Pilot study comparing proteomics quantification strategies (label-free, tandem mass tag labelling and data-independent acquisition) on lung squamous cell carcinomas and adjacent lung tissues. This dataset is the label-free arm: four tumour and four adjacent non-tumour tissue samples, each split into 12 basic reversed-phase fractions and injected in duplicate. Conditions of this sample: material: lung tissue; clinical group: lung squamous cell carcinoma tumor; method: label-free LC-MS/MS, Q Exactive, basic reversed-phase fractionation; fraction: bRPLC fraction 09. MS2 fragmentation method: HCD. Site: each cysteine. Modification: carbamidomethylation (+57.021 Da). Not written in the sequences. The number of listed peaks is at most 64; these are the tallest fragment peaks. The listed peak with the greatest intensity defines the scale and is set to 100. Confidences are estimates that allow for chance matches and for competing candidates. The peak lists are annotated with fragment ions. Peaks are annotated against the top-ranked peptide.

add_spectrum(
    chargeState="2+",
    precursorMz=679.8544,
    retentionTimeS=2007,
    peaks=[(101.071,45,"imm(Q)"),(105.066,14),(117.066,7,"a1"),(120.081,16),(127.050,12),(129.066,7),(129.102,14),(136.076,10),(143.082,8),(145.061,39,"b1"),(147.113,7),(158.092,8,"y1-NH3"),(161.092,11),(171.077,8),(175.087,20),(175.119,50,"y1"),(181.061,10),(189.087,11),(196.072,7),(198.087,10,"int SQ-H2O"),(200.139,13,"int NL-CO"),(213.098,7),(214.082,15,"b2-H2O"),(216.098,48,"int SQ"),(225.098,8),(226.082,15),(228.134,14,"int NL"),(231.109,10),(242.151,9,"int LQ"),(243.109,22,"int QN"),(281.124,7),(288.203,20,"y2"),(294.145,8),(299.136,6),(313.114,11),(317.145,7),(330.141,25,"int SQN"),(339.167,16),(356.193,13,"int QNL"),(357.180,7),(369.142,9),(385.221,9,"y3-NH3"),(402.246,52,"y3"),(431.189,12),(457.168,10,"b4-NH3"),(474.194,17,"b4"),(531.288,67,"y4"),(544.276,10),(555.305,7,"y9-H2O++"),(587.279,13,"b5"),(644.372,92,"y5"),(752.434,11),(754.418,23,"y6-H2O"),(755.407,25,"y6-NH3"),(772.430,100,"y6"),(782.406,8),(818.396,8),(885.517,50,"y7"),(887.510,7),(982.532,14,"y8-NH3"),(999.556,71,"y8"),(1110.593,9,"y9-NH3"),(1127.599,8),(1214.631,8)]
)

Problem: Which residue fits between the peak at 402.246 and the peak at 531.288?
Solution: Gap of 129.042 observed, consistent with residue mass 129.043 for glutamate (E).

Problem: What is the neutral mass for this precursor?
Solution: A neutral mass of 1357.694 Da follows from (m/z − 1.00728) × 2.

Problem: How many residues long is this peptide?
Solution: 11 residues long.

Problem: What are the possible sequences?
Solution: (carb)-TSQNLQLENLR
ID confidence: 0.99

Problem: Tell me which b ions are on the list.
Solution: b1, b4 and b5.

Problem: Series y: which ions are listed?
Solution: y1, y2, y3, y4, y5, y6, y7 and y8.

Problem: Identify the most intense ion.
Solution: The signal at m/z 772.430 corresponds to y6, namely the last 6 residues (QLENLR), charge 1+.

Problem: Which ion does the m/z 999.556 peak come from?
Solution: m/z 999.556: y8, the last 8 residues (NLQLENLR), charge 1+.